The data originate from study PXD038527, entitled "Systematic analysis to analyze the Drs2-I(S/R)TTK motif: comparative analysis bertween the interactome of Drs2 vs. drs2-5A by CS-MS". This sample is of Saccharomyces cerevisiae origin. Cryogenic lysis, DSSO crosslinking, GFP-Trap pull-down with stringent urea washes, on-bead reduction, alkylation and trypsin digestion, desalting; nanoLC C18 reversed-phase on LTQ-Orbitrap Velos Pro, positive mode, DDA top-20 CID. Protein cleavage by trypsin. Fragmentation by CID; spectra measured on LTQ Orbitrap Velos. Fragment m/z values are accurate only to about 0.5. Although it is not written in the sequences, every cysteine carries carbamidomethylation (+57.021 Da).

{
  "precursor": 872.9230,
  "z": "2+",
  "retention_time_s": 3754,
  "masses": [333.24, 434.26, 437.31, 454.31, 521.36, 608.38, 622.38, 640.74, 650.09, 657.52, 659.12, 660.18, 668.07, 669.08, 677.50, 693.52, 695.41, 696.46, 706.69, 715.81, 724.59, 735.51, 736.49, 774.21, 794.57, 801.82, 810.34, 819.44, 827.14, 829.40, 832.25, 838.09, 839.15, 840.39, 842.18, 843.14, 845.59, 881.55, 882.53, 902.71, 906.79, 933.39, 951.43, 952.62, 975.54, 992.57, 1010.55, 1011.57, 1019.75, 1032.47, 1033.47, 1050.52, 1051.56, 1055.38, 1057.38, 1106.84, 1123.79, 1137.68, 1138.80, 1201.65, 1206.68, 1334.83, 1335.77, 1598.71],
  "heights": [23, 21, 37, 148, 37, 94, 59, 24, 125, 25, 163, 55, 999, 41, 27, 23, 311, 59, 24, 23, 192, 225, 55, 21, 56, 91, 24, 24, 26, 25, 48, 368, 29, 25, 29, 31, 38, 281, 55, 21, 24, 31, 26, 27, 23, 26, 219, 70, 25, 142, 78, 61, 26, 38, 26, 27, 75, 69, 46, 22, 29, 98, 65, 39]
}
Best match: (pyro)-QWLPNLESVSSSTGEK
Posterior probability: 99%
PTMs: cyclisation to pyroglutamate on the N-terminus; Molecular formula: C76H117N19O28; Intensity explained: 66%; Protein: Trafficking protein particle complex II-specific subunit 130 (TRS130, Q03660); Location: 97-112; Species: Saccharomyces cerevisiae
Peaks accounted for: 333.24 y3, 434.26 y4, 521.36 y5, 608.38 y6, 695.41 y7, 794.57 y8, 881.55 y9, 1010.55 y10, 1123.79 y11, 1334.83 y13, 668.07 y13^2, 724.59 y14^2, 622.38 b5, 735.51 b6, 951.43 b8, 1050.52 b9, 1137.68 b10, 1598.71 b15, 677.50 y7-H2O, 992.57 y10-H2O, 659.12 y13-H2O^2, 1206.68 b11-H2O, 696.46 y7+i, 736.49 b6+i, 882.53 y9+i, 1011.57 y10+i, 1051.56 b9+i, 1138.80 b10+i, 1335.77 y13+i